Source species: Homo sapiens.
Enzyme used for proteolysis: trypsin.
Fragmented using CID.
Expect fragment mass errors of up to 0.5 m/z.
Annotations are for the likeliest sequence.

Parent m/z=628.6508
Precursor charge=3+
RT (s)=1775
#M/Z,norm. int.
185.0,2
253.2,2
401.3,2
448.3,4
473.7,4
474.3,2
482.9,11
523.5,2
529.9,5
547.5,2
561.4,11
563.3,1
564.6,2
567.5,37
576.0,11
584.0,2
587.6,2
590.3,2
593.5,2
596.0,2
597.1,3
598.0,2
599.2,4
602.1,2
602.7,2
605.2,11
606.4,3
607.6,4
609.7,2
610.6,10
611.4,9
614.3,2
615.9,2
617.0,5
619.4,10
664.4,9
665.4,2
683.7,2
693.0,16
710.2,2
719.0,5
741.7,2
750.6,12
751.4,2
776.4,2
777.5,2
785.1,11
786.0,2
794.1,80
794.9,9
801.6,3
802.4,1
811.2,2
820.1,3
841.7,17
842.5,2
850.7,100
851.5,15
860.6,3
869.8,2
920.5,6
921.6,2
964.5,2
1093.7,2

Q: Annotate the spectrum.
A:
448.3,y4
664.4,y6
801.6,y7
964.5,y8
482.9,y8^2
1093.7,y9
547.5,y9^2
693.0,y11^2
750.6,y12^2
794.1,y13^2
850.7,y14^2
567.5,y14^3
605.2,y15^3
185.0,b2
920.5,b8
719.0,b12^2
820.1,b14^2
785.1,y13-18^2
841.7,y14-18^2
860.6,b15-18^2
665.4,y6+i
802.4,y7+i
921.6,b8+i

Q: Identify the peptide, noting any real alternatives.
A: {"ALISDYKEYHTDTTVK": "99%"}

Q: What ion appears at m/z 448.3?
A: m/z 448.3 is assigned as y4, that is, the last 4 residues (TTVK), charge 1+.

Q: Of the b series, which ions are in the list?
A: b2, b8, b12 and b14.

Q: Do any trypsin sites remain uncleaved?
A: 1 missed: after K7.

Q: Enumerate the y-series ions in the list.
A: y4, y6, y7, y8, y9, y11, y12, y13, y14 and y15.